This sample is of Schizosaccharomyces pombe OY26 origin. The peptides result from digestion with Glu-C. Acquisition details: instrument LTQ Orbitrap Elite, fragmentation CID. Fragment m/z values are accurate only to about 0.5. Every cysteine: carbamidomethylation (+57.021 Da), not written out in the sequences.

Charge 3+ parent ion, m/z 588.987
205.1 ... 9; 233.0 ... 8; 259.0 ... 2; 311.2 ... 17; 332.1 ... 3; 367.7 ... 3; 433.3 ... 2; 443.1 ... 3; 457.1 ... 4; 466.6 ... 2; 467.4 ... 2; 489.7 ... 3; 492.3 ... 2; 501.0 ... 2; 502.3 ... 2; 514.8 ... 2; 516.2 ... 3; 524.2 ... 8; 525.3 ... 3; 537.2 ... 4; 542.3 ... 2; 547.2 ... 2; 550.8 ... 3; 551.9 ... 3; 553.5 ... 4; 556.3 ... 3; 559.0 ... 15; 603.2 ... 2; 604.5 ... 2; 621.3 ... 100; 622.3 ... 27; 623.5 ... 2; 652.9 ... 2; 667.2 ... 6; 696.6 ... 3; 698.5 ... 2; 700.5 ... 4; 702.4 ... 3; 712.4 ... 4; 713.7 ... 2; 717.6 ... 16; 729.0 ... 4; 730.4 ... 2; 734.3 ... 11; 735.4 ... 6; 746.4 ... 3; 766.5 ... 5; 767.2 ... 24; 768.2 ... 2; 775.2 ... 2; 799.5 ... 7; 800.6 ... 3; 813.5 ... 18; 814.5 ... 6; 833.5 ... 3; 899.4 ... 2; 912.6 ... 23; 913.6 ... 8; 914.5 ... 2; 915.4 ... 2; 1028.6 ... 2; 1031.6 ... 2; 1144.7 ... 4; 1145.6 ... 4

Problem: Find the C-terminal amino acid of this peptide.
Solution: Glutamate, E.

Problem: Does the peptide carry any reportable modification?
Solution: No modification to report.

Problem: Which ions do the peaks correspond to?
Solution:
524.2  y(4)
621.3  y(5) +P
311.2  y(5)++
734.3  y(6) +I
367.7  y(6)++
833.5  y(7) +V
717.6  y(12)++
767.2  y(13)++ +V
233.0  b(2) +TM
332.1  b(3) +V
746.4  b(7)
1031.6  b(9) +WV
516.2  b(9)++
1144.7  b(10) +I
915.4  b(8)-NH3
205.1  a(2)
525.3  y(4) isotope
622.3  y(5) isotope
735.4  y(6) isotope
1145.6  b(10) isotope

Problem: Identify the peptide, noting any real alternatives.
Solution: TMVTKGKWVIPGYRE (prob. 99%)

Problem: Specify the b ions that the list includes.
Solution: b2, b3, b7, b9 and b10.

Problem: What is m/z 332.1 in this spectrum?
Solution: The ion observed at m/z 332.1 is b(3). It represents the first 3 residues (TMV), charge 1+.

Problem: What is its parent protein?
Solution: ATP synthase subunit d, mitochondrial (atp7, O94390), residues 153 to 167.